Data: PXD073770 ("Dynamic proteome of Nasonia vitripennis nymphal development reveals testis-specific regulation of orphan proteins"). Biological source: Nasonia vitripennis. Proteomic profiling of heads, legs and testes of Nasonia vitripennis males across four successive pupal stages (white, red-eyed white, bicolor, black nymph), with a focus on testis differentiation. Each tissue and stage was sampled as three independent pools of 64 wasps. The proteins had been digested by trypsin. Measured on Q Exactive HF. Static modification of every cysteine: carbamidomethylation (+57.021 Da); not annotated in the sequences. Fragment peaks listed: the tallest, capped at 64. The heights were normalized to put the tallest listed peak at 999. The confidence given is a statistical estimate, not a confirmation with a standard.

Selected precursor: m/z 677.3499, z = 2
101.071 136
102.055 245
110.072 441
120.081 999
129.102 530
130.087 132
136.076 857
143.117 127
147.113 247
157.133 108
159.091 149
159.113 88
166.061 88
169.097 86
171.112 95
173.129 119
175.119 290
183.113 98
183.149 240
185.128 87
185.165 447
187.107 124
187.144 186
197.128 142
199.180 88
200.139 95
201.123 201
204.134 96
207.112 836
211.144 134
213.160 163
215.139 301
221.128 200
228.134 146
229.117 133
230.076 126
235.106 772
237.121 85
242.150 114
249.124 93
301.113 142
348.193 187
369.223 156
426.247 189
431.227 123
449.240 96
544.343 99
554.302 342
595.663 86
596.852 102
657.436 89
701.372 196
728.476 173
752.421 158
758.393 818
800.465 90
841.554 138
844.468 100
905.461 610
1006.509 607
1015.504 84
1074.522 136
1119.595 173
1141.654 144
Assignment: SFLTFGFGAGPPR
Chance of being right: 99%
Explained intensity: 50%; Cleavages seen: 9 of 12; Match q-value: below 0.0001; Protein match: Mitogen-activated protein kinase kinase kinase kinase (A0A7M7G4Y6); Position in protein: 612-624; Species: Nasonia vitripennis; Neutral mass: 1352.685 Da
Fragment matches: 175.119 (y1), 369.223 (y3), 426.247 (y4), 554.302 (y6), 701.372 (y7), 758.393 (y8), 905.461 (y9), 1006.509 (y10), 1119.595 (y11), 235.106 (b2), 348.193 (b3), 449.240 (b4), 431.227 (b4-H2O), 207.112 (a2), 187.144 (internal LT-CO), 197.128 (internal LT-H2O), 215.139 (internal LT), 221.128 (internal TF-CO), 249.124 (internal TF), 120.081 (imm(F))